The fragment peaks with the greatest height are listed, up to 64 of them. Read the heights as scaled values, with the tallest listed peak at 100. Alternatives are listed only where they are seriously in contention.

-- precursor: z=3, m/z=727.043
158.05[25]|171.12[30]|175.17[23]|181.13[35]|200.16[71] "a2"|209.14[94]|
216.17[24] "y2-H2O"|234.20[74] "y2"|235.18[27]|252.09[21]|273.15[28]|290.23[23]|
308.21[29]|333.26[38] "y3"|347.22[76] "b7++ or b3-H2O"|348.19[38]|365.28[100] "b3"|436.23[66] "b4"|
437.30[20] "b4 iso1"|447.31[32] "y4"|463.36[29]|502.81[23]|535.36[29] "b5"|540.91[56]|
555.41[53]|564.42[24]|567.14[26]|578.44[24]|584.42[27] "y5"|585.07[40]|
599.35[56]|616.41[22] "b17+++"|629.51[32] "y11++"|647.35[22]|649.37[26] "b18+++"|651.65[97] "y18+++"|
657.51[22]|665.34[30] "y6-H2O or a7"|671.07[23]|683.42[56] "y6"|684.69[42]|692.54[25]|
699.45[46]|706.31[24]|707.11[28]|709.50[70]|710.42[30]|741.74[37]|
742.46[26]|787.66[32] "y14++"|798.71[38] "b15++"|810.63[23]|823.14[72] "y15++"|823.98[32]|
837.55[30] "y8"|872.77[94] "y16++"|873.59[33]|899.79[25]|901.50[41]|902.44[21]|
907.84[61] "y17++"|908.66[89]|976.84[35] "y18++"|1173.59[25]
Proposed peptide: NLHAVASNDTYRPGVHNVSK, 99%
Formula: C93H147N31O30; Matched intensity: 46%; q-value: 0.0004; Taxon: Trypanosoma brucei; Neutral mass: 2178.107 Da

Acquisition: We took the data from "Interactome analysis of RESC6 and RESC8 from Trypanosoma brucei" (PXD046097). The sample was sourced from Trypanosoma brucei. Recorded for this sample: strain: procyclic form 29-13; material: mitochondrial extract; extract: streptavidin pulldown of biotinylated proteins; genotype: parental (no TurboID). Proteins were proteolysed with trypsin. Peptides were fragmented with HCD and the spectra were recorded on Orbitrap Fusion Lumos. Fragments were measured at unit resolution, so match them within 0.5 m/z.